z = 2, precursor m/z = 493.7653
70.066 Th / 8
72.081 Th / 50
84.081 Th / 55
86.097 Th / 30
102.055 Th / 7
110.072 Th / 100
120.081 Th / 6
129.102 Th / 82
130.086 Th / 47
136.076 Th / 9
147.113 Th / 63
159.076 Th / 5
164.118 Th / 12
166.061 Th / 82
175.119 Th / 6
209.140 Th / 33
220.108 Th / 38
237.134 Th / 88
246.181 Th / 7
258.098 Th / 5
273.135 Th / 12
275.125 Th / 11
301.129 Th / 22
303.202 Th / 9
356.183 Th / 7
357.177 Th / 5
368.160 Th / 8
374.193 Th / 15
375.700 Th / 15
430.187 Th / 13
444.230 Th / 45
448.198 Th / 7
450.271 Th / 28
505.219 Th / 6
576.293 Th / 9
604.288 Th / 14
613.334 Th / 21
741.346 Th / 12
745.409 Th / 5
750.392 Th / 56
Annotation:
- 147.113: y1
- 246.181: y2
- 303.202: y3
- 450.271: y4
- 613.334: y5
- 750.392: y6
- 375.700: y6^2
- 444.230: y7^2
- 237.134: b2
- 374.193: b3
- 741.346: b6
- 129.102: y1-18
- 130.086: y1-17
- 356.183: b3-18
- 209.140: a2
- 273.135: int(HY-28)
- 275.125: int(HH)
- 301.129: int(HY)
- 368.160: int(YFG)
- 448.198: int(HYF)
- 505.219: int(HYFG)
- 72.081: V immonium
- 84.081: K-17 immonium
- 110.072: H immonium
- 120.081: F immonium
- 136.076: Y immonium
First choice: VHHYFGVK 99%
Modifications: none | Elemental formula: C48H67N13O10 | Precursor error: +2.7 ppm | Intensity explained: 77% | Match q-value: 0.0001 | Taxon: Acetivibrio thermocellus

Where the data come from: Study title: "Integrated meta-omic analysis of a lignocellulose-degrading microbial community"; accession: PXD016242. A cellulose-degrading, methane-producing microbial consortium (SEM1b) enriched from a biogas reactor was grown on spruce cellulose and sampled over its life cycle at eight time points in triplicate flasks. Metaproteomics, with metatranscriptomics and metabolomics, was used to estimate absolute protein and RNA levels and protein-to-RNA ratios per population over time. Sample conditions: organism: SEM1b microbial consortium (Ruminiclostridium thermocellum, Coprothermobacter proteolyticus, Methanothermobacter thermautotrophicus and others); material: cells from culture; medium: spruce cellulose medium; time: 23 h. The digest was prepared with trypsin. Instrument: Q Exactive; fragmentation: HCD.